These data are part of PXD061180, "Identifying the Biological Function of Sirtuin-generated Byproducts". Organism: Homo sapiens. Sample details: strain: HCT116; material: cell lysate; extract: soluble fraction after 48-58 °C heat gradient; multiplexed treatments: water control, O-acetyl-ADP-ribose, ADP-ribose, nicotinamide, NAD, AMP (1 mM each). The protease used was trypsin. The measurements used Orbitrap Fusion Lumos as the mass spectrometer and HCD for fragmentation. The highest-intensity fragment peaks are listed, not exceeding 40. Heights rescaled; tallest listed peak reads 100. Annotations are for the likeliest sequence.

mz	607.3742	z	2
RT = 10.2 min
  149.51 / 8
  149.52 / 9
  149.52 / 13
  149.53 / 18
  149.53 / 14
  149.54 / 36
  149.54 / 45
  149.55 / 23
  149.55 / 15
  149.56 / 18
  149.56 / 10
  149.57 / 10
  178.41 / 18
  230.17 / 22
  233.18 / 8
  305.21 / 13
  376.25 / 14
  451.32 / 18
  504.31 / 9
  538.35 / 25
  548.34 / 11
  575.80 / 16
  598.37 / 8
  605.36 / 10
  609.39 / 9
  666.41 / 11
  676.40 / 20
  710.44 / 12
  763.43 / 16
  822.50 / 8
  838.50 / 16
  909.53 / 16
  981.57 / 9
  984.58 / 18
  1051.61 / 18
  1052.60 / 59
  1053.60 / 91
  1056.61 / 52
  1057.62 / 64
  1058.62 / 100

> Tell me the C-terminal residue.
That is lysine (K).

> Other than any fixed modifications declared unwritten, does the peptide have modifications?
Yes, the peptide bears a TMTpro tag on the N-terminus and a TMTpro tag on K7.

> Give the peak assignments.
[(451.32, "y1 +K(tmtpro)"), (538.35, "y2 +S"), (609.39, "y3 +A"), (710.44, "y4 +T"), (838.50, "y6 +GA"), (376.25, "b1 +(tmtpro)-A"), (504.31, "b3 +GA"), (605.36, "b4 +T"), (676.40, "b5 +A"), (763.43, "b6 +S"), (598.37, "precursor-H2O++"), (305.21, "intact tag")]

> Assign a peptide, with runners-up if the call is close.
(tmtpro)-AGATASK(tmtpro)
Match probability: 99%

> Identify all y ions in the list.
y1, y2, y3, y4 and y6.

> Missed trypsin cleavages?
There are none.

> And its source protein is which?
Ankyrin repeat and LEM domain-containing protein 2 (ANKLE2, Q86XL3), residues 188 to 194.

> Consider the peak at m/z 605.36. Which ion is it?
m/z 605.36 is identified as b4, representing the first 4 residues (AGAT), charge 1+.